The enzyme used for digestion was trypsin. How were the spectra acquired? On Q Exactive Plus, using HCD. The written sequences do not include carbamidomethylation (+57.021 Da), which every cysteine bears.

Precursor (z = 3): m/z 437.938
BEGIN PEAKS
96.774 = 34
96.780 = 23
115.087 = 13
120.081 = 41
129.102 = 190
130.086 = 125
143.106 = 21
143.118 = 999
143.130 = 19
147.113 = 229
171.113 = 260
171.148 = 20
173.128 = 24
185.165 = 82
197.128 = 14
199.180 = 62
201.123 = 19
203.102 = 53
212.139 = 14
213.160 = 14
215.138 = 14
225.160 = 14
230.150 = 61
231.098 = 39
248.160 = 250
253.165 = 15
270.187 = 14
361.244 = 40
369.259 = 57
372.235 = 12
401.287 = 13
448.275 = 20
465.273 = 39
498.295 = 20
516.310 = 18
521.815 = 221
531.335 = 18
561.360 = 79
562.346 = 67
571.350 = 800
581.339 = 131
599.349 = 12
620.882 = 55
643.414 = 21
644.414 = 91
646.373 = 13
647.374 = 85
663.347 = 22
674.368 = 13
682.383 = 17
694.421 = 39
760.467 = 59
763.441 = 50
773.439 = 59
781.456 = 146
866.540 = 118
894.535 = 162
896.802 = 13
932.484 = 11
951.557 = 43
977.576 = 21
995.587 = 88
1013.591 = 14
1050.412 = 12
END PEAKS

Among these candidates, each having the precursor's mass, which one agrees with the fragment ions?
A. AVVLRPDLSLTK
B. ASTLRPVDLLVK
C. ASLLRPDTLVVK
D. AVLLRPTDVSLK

AVVLRPDLSLTK, choice A. Number of matched b and y ions: 12 for A, 2 for B, 3 for C and 4 for D.

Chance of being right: 99%
Peak annotations:
143.12	a2
571.35	y10++
171.11	b2
248.16	y2
147.11	y1
521.82	y9++
129.10	y1-H2O
130.09	y1-NH3
185.17	int. VL-CO
561.36	y5
562.35	y10-H2O++
230.15	y2-H2O
773.44	y7
369.26	int. VLR
620.88	y11++
951.56	b9
361.24	y3
465.27	y8++
173.13	int. LS-CO
448.28	y4
201.12	int. LS
213.16	int. VL
215.14	int. LT
197.13	int. LT-H2O